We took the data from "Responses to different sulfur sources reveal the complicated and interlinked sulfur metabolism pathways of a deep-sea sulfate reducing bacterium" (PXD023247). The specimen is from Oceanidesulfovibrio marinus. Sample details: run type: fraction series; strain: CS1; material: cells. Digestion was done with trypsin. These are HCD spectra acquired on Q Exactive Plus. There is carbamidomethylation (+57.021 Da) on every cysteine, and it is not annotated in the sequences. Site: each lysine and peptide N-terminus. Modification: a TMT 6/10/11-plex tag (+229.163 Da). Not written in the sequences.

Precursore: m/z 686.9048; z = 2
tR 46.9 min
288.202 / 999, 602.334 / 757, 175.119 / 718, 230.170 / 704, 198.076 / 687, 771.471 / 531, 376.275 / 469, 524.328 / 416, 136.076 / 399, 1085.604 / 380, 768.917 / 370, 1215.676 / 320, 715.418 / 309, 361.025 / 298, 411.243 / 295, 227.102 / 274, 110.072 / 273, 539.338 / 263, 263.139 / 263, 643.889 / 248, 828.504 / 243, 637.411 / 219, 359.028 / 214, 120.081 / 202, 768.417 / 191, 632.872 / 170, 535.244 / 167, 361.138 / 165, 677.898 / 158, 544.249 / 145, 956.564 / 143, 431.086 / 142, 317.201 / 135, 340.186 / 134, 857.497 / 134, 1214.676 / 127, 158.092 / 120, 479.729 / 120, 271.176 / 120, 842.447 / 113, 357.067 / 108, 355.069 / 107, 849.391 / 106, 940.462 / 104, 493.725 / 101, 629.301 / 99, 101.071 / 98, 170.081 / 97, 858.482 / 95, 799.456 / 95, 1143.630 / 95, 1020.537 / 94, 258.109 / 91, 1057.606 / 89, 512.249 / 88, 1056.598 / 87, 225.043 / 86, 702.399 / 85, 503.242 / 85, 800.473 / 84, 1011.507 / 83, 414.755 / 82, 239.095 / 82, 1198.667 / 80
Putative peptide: SGLDLLQEIR (very strong)
PTMs: only the fixed ones
Monoisotopic mass: 1371.7925 Da
Mass error: +1.9 ppm
Backbone bonds with an ion: 7 of 9
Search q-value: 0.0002
Source protein: Response regulator (DQK91_20155, A0A6P1ZEZ2)
Position in protein: 63-72
Organism: Oceanidesulfovibrio marinus
Fragment assignments: [(175.119, "y(1)"), (288.202, "y(2)"), (771.471, "y(6)"), (1056.598, "y(9)"), (317.201, "b(1)"), (602.334, "b(4)"), (715.418, "b(5)"), (828.504, "b(6)"), (956.564, "b(7)"), (1085.604, "b(8)"), (158.092, "y(1)-NH3"), (271.176, "y(2)-NH3"), (1057.606, "a(8)"), (677.898, "prec-H2O++"), (101.071, "Imm-Q"), (230.170, "intact tag")]